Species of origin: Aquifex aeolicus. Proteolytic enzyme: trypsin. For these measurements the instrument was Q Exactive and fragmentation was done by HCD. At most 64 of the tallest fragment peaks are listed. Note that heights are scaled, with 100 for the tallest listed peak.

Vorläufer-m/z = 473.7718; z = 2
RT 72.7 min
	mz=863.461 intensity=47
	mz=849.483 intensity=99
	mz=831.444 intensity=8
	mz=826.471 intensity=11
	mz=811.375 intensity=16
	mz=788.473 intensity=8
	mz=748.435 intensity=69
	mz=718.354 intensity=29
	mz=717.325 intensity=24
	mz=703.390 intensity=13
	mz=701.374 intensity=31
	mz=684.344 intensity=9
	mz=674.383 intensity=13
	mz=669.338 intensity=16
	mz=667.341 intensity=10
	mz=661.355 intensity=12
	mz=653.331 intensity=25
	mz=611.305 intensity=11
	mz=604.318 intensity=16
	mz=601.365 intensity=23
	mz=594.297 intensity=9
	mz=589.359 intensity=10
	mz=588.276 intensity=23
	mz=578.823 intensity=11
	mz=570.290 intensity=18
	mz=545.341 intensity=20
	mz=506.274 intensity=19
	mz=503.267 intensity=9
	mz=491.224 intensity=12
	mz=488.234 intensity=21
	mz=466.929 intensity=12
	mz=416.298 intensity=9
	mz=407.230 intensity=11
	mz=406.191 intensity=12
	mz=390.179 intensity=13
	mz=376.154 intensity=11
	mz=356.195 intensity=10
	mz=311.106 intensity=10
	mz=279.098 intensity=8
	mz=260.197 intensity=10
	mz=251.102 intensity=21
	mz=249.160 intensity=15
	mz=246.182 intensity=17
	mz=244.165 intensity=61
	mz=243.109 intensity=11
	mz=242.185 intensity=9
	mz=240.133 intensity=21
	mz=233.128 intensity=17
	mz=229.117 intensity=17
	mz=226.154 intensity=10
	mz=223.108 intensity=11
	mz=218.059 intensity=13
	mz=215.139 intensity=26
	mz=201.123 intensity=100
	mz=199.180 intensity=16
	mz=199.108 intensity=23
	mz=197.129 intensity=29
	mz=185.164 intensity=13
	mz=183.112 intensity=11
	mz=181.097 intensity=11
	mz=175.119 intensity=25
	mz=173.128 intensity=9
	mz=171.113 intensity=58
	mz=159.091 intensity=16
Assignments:
246.18 → y2 +VK
244.17 → y4++ +QL
601.37 → y5 +N
748.44 → y6 +F
849.48 → y7 +T
199.11 → b2 +PT
588.28 → b5 +FNQ
181.10 → b2-H2O
684.34 → b6-NH3
171.11 → a2
356.20 → internal NQL
390.18 → internal FNQ
491.22 → internal TFNQ
Proposed peptide: PTFNQLVK 0.99
Chemical formula: C44H71N11O12; Calculated mass: 945.5284 Da; Bonds covered: 6 of 7; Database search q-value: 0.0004